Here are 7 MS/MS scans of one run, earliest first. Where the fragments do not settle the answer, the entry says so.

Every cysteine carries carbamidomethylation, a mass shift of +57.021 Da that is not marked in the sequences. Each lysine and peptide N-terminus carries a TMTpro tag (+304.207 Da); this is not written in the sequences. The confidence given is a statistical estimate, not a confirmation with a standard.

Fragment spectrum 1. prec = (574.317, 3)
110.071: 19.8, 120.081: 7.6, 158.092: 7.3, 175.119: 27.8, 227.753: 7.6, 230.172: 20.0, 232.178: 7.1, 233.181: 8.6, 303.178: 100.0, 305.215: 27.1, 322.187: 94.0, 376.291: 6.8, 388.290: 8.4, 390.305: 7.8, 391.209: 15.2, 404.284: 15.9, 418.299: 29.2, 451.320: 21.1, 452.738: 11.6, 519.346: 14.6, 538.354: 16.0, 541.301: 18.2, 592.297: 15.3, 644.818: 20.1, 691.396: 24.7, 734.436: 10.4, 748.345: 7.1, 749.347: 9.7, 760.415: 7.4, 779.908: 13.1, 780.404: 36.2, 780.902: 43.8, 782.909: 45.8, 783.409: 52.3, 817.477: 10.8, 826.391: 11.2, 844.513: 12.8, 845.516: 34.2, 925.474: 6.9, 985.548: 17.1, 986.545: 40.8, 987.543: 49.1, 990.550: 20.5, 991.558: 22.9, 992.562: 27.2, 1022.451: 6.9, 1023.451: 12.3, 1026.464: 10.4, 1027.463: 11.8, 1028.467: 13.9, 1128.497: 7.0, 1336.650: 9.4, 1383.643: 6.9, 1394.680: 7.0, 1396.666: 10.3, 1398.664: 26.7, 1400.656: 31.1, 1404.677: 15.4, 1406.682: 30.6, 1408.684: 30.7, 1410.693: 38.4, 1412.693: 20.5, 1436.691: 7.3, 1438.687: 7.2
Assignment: VQLGDQTDSK, carrying a sodium ion in place of a proton (+21.982 Da) at an undetermined site (confidence 0.40); or none of these (confidence 0.60)
Annotation: y1 451.320; y2 538.354; y5++ 452.738; b1 404.284; b5 817.477; a1 376.291; tag ion 305.215

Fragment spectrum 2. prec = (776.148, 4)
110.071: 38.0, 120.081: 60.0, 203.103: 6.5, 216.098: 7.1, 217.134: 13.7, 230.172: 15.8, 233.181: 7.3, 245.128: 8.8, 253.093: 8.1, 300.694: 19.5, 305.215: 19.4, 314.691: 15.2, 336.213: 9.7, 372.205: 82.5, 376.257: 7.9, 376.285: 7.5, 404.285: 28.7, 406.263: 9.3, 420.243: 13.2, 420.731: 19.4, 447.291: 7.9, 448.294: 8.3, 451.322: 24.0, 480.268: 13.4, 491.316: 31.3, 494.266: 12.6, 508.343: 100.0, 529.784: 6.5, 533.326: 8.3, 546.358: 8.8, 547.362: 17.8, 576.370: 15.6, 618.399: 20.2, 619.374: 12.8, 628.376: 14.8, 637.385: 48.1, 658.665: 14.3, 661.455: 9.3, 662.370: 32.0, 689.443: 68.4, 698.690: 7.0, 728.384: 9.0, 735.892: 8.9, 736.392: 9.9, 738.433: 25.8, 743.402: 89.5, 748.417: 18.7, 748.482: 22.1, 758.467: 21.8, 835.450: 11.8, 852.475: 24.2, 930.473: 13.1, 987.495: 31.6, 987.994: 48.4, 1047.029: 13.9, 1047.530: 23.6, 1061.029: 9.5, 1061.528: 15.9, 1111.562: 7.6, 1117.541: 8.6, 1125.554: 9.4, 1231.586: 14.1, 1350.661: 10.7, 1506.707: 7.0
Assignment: VSHDPFAQQRPYEN(+0.98)FQNTEGK (confidence 0.40); or VSHDPFAQQRPYENFQNTEGK with an M+1 precursor (confidence 0.30); or VSHDPFAQQRPYENFQ(+0.98)NTEGK (confidence 0.25)
Annotation for the first candidate: y1 451.322; y2 508.343; y3 637.385; y4 738.433; y5 852.475; b1 404.285; b2 491.316; b3 628.376; b3++ 314.691; b4 743.402; b4++ 372.205; b5++ 420.731; b6++ 494.266; b7++ 529.784; b10++ 735.892; b13++ 930.473; b14++ 987.994; b15++ 1061.528; b16++ 1125.554; y3-H2O 619.374; y5-NH3 835.450; a1 376.285; int(NT) 216.098; int(PF-CO) 217.134; int(PF) 245.128; int(HD) 253.093; int(PFAQQR) 728.384; imm(H) 110.071; imm(F) 120.081; tag ion 305.215; b10++ M+1 736.392

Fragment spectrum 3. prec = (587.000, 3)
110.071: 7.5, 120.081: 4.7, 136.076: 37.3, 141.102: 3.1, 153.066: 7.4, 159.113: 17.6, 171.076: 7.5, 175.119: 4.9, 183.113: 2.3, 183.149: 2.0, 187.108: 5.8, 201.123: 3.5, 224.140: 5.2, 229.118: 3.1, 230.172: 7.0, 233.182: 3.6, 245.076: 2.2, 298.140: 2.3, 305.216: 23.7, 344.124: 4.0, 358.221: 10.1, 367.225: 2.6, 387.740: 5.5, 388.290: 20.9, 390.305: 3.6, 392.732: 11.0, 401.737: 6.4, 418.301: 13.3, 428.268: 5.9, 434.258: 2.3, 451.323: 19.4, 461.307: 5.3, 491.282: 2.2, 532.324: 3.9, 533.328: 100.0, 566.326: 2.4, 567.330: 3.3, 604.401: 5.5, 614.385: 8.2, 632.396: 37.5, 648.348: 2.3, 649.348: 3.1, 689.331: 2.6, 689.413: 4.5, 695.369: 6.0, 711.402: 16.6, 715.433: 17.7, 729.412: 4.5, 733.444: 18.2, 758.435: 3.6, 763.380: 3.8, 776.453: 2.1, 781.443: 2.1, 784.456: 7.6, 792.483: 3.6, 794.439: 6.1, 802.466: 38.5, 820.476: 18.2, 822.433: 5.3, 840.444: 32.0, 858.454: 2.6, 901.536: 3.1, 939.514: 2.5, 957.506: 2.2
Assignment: LDVTSVED(-18.01)YK (confidence 0.35); or LDVTSVE(-18.01)DYK (confidence 0.25); or LDVTS(-18.01)VEDYK (confidence 0.25); or none of these (confidence 0.15)
The doubt is over which residue is modified.
Annotation for the first candidate: y1 451.323; y2 614.385; y3 711.402; y4 840.444; y5 939.514; b1 418.301; b2 533.328; b3 632.396; b4 733.444; b5 820.476; y4-H2O 822.433; b4-H2O 715.433; b5-H2O 802.466; b6-H2O 901.536; a1 390.305; a3 604.401; a5 792.483; int(SV-CO) 159.113; int(VT-H2O) 183.113; int(SV) 187.108; int(VT) 201.123; int(VE) 229.118; imm(Y) 136.076; tag ion 305.216

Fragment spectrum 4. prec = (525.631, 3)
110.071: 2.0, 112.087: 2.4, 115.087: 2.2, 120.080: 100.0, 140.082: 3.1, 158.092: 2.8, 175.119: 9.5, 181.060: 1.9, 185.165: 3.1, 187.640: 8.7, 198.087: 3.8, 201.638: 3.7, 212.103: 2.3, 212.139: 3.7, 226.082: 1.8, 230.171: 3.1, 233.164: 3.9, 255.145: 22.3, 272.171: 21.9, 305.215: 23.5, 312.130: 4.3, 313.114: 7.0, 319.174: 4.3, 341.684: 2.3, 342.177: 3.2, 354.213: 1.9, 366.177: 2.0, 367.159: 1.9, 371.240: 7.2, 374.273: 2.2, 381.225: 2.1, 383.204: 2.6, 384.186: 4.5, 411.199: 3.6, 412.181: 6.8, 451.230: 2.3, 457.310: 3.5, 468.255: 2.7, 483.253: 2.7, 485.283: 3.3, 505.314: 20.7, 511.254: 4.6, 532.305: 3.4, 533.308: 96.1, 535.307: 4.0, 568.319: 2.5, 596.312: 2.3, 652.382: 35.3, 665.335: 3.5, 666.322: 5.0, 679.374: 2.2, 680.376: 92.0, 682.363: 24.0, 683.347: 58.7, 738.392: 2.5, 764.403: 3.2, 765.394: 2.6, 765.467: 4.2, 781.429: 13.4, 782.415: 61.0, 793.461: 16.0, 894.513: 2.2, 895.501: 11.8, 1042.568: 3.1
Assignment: PMFIVN(-17.03)TNVPR (confidence 0.60); or PMFIVNTN(-17.03)VPR (confidence 0.15); or none of these (confidence 0.25)
The doubt is over which residue is modified.
Annotation for the first candidate: y1 175.119; y2 272.171; y3 371.240; y4 485.283; y6 683.347; y6++ 342.177; y7 782.415; y8 895.501; y9 1042.568; b2 533.308; b3 680.376; b4 793.461; y1-NH3 158.092; y2-NH3 255.145; y3-NH3 354.213; y4-NH3 468.255; y5-H2O 568.319; y6-H2O 665.335; y6-NH3 666.322; y7-H2O 764.403; y7-NH3 765.394; a1 374.273; a2 505.314; a3 652.382; a4 765.467; int(N(-17.03)TN) 313.114; int(VN(-17.03)TN) 412.181; imm(R-NH3) 112.087; imm(F) 120.080; tag ion 305.215

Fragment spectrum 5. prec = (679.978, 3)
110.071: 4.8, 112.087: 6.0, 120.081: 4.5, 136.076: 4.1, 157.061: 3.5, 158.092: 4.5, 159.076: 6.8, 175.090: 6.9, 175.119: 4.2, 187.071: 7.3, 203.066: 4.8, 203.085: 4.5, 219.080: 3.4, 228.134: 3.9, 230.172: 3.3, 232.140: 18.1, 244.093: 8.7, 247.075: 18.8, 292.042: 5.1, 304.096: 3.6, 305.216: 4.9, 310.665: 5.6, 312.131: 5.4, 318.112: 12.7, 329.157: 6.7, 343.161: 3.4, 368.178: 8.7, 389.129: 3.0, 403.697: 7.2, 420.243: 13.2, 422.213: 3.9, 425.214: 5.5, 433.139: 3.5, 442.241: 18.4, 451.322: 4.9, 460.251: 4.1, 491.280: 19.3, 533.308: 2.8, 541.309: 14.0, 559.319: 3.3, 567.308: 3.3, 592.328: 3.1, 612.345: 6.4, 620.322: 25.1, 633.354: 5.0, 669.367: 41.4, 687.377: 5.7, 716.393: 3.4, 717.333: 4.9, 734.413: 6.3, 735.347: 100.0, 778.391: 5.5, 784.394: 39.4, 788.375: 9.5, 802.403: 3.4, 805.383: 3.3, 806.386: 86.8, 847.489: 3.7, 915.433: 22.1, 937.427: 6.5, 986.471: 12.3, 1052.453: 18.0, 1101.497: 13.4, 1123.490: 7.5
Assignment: none found

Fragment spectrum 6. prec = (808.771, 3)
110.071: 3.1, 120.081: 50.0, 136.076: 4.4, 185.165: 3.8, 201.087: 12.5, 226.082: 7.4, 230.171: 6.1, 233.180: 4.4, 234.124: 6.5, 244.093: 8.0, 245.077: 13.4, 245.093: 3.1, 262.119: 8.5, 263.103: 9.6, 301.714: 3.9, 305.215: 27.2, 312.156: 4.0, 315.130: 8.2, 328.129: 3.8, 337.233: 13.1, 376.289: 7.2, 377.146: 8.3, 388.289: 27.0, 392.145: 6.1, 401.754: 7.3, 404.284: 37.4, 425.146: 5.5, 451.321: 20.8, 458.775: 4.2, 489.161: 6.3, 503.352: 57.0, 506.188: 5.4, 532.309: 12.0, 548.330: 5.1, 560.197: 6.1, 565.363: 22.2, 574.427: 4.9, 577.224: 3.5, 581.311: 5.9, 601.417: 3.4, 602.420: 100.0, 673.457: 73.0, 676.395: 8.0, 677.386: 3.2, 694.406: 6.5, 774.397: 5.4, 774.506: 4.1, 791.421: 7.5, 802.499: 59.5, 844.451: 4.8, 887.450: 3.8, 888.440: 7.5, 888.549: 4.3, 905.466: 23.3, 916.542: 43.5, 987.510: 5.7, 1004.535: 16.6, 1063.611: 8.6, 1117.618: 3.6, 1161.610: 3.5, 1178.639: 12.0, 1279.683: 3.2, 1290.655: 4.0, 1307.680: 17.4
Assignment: VVVAENFDEIVNN(-17.03)ENK (confidence 0.70); or none of these (confidence 0.30)
Annotation: y1 451.321; y2 565.363; y3 694.406; y4 791.421; y5 905.466; y6 1004.535; y7 1117.618; b1 404.284; b2 503.352; b3 602.420; b4 673.457; b5 802.499; b6 916.542; b7 1063.611; b8 1178.639; b9 1307.680; y3-H2O 676.395; y3-NH3 677.386; y4-NH3 774.397; y5-H2O 887.450; y5-NH3 888.440; y6-NH3 987.510; b8-NH3 1161.610; b9-NH3 1290.655; a1 376.289; a3 574.427; a5 774.506; a6 888.549; a9 1279.683; int(AE) 201.087; int(EN-H2O) 226.082; int(NF-CO) 234.124; int(EN) 244.093; int(DE) 245.077; int(NF) 262.119; int(FD) 263.103; int(AEN) 315.130; int(NFD) 377.146; int(FDE) 392.145; int(ENFD) 506.188; imm(F) 120.081; tag ion 305.215

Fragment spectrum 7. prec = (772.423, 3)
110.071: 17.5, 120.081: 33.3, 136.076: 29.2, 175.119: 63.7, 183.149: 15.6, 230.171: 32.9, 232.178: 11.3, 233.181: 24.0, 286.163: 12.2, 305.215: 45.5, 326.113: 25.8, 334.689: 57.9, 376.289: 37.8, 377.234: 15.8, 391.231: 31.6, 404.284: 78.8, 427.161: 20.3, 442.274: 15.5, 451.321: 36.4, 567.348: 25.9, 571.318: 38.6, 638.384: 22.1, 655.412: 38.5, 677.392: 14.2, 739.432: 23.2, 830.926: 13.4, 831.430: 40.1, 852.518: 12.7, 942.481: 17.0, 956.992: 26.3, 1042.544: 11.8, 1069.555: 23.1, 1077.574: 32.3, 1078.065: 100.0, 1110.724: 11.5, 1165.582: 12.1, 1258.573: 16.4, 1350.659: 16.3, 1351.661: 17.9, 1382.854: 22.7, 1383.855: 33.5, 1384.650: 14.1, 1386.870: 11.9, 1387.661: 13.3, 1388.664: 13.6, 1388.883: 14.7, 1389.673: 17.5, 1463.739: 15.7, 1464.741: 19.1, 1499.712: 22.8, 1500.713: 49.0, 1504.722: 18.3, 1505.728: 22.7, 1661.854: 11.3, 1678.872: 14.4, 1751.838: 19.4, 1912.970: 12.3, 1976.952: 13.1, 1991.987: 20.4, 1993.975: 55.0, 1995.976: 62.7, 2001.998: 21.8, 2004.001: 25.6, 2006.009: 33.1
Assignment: VYATILNAGTNTDGFK + a sodium ion in place of a proton (+21.982 Da) (site open) (confidence 0.90)
Annotation: y1 451.321; y3 655.412; y8 1165.582; y10 1350.659; y11 1463.739; b1 404.284; b2 567.348; b3 638.384; b4 739.432; b5 852.518; y13-NH3++ 830.926; a1 376.289; imm(F) 120.081; imm(Y) 136.076; tag ion 305.215; y10 M+1 1351.661; y11 M+1 1464.741

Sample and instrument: The sample was taken from Homo sapiens. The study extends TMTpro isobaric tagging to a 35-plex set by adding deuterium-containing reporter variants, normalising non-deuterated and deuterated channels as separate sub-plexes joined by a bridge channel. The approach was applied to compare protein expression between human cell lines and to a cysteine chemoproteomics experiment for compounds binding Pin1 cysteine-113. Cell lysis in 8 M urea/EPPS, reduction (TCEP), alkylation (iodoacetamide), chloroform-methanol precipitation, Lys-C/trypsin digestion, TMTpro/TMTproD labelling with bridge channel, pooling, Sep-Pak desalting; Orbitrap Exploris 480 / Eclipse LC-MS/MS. Experimental condition: material: cells. For digestion, trypsin was used. Fragmentation was done with HCD.